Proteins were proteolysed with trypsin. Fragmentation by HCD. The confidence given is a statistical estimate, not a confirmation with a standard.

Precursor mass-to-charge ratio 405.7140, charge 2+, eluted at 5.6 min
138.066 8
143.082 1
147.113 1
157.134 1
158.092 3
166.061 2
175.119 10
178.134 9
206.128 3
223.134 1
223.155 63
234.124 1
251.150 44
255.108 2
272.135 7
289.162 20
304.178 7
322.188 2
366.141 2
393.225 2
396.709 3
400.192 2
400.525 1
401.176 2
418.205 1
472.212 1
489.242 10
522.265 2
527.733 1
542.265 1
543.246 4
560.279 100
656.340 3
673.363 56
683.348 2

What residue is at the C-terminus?
Residue: arginine (R).

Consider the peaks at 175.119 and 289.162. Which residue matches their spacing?
Subtraction gives 114.043, which matches the residue mass of asparagine (N) (114.043).

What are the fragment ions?
- 175.119: y1
- 289.162: y2
- 418.205: y3
- 489.242: y4
- 560.279: y5
- 673.363: y6
- 251.150: b2
- 322.188: b3
- 393.225: b4
- 522.265: b5
- 158.092: y1-NH3
- 272.135: y2-NH3
- 400.192: y3-H2O
- 401.176: y3-NH3
- 472.212: y4-NH3
- 542.265: y5-H2O
- 656.340: y6-NH3
- 304.178: b3-H2O
- 223.155: a2
- 396.709: precursor-H2O^2
- 143.082: int(AA)

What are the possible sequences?
#1 HLAAENR, firm

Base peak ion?
The ion y5 accounts for m/z 560.279: the last 5 residues (AAENR), charge 1+.

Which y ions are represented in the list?
y1, y2, y3, y4, y5 and y6.

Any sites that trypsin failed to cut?
No missed cleavages.